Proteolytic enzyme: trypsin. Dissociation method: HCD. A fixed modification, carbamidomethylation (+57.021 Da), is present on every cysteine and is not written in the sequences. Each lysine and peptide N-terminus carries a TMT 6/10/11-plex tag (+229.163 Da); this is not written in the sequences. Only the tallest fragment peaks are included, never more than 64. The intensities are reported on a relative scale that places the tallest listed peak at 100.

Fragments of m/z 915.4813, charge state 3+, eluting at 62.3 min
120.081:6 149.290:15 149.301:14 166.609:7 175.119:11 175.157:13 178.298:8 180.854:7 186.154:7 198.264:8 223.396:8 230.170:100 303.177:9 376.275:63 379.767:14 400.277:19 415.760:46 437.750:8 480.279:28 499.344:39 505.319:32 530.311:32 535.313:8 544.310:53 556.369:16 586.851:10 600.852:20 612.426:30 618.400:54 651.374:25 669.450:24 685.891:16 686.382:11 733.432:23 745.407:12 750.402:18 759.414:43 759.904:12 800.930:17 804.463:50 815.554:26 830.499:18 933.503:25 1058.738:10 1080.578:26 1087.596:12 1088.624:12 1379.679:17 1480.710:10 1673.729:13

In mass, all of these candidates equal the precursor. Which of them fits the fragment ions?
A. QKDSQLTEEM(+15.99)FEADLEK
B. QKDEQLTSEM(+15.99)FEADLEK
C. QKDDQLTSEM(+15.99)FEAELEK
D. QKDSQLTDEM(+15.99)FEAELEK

B, namely QKDEQLTSEM(+15.99)FEADLEK.

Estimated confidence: 0.99
Ion assignments: 376.275 -> y1+; 505.319 -> y2+; 618.400 -> y3+; 733.432 -> y4+; 804.463 -> y5+; 933.503 -> y6+; 1080.578 -> y7+; 830.499 -> b3+; 415.760 -> b3++; 480.279 -> b4++; 1087.596 -> b5+; 544.310 -> b5++; 600.852 -> b6++; 651.374 -> b7++; 759.414 -> b9++; 1379.679 -> y10-CH4SO+; 535.313 -> b5-H2O++; 685.891 -> b8-H2O++; 686.382 -> b8-NH3++; 750.402 -> b9-H2O++; 120.081 -> immonium F; 230.170 -> whole tag